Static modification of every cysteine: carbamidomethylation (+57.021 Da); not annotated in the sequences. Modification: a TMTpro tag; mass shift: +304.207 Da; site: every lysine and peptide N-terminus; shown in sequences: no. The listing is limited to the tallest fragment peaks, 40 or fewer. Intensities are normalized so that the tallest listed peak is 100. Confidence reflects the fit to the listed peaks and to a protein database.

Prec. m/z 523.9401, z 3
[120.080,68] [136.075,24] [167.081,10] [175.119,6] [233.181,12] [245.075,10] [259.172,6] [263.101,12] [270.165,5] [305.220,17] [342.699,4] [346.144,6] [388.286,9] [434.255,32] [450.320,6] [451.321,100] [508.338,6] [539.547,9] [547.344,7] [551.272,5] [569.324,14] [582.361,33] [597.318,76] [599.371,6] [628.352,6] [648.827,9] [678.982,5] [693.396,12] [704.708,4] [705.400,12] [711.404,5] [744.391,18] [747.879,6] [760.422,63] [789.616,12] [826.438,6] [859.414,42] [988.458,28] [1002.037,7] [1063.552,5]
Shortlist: {"EYFDEMK": 0.99}
Mods: only the fixed ones | Theoretical neutral mass: 1568.8042 Da | Share of listed intensity explained: 66% | Bonds covered: 6 of 6 | Protein match: Sorting nexin-7 (SNX7, Q9UNH6) | Protein positions: 216-222 | Protein's organism: Homo sapiens | Stretches of unproven order: none
Ion assignments:
[120.080,68](imm. F) [136.075,24](imm. Y) [167.081,10](unassigned) [175.119,6](unassigned) [233.181,12](unassigned) [245.075,10](internal DE) [259.172,6](unassigned) [263.101,12](internal FD) [270.165,5](unassigned) [305.220,17](unassigned) [342.699,4](unassigned) [346.144,6](unassigned) [388.286,9](unassigned) [434.255,32](b1) [450.320,6](unassigned) [451.321,100](y1) [508.338,6](unassigned) [539.547,9](unassigned) [547.344,7](unassigned) [551.272,5](unassigned) [569.324,14](a2) [582.361,33](y2) [597.318,76](b2) [599.371,6](unassigned) [628.352,6](unassigned) [648.827,9](unassigned) [678.982,5](unassigned) [693.396,12](y3-H2O) [704.708,4](unassigned) [705.400,12](unassigned) [711.404,5](y3) [744.391,18](b3) [747.879,6](unassigned) [760.422,63](unassigned) [789.616,12](unassigned) [826.438,6](y4) [859.414,42](b4) [988.458,28](b5) [1002.037,7](unassigned) [1063.552,5](unassigned)

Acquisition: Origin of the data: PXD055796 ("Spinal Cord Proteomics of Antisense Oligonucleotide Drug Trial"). Taxonomy: Homo sapiens. Sample details: run type: fraction series; material: spinal cord tissue; extract: high-pH reversed-phase peptide fraction; fraction: 60. Digest: trypsin. Tandem mass spectra were obtained on Orbitrap Astral by means of HCD fragmentation.